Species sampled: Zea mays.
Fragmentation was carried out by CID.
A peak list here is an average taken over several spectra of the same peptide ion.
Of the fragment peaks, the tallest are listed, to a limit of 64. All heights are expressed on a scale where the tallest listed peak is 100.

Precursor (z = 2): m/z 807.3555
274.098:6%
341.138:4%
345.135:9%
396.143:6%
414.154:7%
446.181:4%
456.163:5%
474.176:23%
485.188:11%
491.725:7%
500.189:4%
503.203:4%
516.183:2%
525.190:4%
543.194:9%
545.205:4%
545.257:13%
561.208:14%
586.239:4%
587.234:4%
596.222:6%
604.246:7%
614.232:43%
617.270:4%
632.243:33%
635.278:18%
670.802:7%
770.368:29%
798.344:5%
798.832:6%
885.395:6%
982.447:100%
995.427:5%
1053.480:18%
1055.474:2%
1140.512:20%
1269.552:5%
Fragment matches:
- 274.10: b3
- 345.14: b4
- 446.18: a5
- 456.16: b5-H2O
- 474.18: b5
- 491.73: y9^2
- 543.19: b6-H2O
- 561.21: b6
- 604.25: a7
- 614.23: b7-H2O
- 632.24: b7
- 635.28: y12^2
- 670.80: y13^2
- 770.37: y7
- 798.34: precursor-H2O^2
- 798.83: precursor-NH3^2
- 885.40: y8
- 982.45: y9
- 1053.48: y10
- 1140.51: y11
- 1269.55: y12
Putative peptide: DSAAESAPDPSQDAPR (good, 90%)
Backbone bonds with an ion: 7 of 15; Residues the ladder does not order: D1-A3, P10-R16